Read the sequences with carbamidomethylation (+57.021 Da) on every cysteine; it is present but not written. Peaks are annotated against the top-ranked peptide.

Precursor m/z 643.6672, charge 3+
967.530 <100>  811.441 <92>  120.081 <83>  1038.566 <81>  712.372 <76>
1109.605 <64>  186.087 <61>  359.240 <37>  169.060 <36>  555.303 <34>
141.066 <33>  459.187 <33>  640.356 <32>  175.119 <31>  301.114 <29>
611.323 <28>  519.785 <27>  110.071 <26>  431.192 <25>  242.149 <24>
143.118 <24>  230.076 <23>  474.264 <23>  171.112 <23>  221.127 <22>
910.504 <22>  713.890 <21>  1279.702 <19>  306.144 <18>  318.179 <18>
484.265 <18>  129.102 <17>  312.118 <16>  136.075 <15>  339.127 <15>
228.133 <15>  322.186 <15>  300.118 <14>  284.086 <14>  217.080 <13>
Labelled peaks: 175.119 y1+ +R | 359.240 y3+ +LA | 474.264 y4+ +D | 611.323 y5+ +H | 712.372 y6+ +T | 811.441 y7+ +V | 910.504 y8+ +V | 967.530 y9+ +G | 484.265 y9++ | 1038.566 y10+ +A | 519.785 y10++ | 1109.605 y11+ +A | 555.303 y11++ | 1279.702 y13+ +GL | 640.356 y13++ | 713.890 y14++ +F | 186.087 b2+ +AN | 301.114 b3+ +D | 169.060 b2-NH3+ | 284.086 b3-NH3+ | 143.118 internal GL-CO | 171.112 internal GL | 217.080 internal DT | 228.133 internal AGV | 230.076 internal ND | 242.149 internal GLA | 306.144 internal TFG | 318.179 internal FGL | 110.071 immonium H | 120.081 immonium F
Best hit: ANDTTFGLAAGVVTHDLAR
ID confidence: 99%
Competing matches: none
PTMs: none
Molecular formula: C83H133N25O28
Monoisotopic mass: 1927.9752 Da
Intensity explained: 84%
Precursor neutral mass: 1927.980 Da
Order not fixed by the main ion series: A1-N2, G7-L8, L17-A18

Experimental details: Digestion of the proteins employed trypsin. Fragmentation by HCD; spectra measured on Q Exactive.